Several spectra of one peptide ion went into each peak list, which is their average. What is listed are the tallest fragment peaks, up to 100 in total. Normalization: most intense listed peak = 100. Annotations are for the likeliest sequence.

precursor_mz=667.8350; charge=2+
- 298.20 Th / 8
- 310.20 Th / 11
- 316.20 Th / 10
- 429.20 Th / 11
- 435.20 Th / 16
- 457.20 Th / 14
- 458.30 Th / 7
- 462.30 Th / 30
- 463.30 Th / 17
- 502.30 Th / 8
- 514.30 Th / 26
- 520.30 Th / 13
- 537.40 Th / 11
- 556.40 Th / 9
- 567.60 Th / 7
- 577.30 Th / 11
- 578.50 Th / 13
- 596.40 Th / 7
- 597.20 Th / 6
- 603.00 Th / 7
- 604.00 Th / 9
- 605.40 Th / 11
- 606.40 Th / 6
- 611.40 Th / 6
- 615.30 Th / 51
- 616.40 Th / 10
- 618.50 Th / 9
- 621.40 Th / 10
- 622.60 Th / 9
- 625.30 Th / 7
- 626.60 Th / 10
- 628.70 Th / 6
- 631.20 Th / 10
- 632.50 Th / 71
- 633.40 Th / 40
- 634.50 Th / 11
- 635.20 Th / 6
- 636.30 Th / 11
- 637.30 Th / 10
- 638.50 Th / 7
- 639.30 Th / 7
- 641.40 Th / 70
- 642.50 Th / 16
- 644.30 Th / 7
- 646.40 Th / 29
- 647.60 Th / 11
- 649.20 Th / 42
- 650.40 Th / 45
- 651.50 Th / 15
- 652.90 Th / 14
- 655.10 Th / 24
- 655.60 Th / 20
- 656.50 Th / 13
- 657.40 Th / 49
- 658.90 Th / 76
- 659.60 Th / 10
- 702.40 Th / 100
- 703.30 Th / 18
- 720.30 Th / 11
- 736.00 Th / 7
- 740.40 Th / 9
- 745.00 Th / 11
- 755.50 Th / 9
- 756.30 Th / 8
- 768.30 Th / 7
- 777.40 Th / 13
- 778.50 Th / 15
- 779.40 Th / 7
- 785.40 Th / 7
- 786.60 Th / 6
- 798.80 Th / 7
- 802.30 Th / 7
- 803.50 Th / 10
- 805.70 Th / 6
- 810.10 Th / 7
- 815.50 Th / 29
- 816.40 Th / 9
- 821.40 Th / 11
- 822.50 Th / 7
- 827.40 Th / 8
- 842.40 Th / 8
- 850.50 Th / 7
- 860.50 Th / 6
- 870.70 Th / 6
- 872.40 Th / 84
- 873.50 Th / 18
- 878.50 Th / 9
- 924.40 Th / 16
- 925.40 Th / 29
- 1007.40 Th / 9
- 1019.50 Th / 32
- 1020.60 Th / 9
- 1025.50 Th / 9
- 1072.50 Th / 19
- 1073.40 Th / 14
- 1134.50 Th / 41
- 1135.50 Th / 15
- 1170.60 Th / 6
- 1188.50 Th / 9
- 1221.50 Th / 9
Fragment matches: 298.20 b3-H2O, 310.20 y2, 316.20 b3, 435.20 a4, 457.20 y3, 502.30 b5-H2O, 514.30 y4, 520.30 b5, 605.40 a6, 611.40 y11++, 615.30 y5, 616.40 y5 isotope, 658.90 parent-H2O++, 702.40 y6, 703.30 y6 isotope, 720.30 b7, 803.50 b8-H2O, 815.50 y7, 816.40 y7 isotope, 821.40 b8, 822.50 b8 isotope, 850.50 a9, 860.50 b9-H2O, 872.40 y8, 873.50 y8 isotope, 878.50 b9, 1019.50 y9, 1020.60 y9 isotope, 1025.50 b10, 1134.50 y10, 1135.50 y10 isotope, 1170.60 b11-H2O, 1188.50 b11, 1221.50 y11
Putative IDs:
* LSDFGLSTGFYK - 99%
Monoisotopic mass: 1333.6554 Da | Bond coverage: 11 of 11 | Organism: Schizosaccharomyces pombe | Residues whose order the peaks leave open: none

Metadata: Derived from Schizosaccharomyces pombe. Ions fragmented via CID. Expect fragment mass errors of up to 0.5 m/z.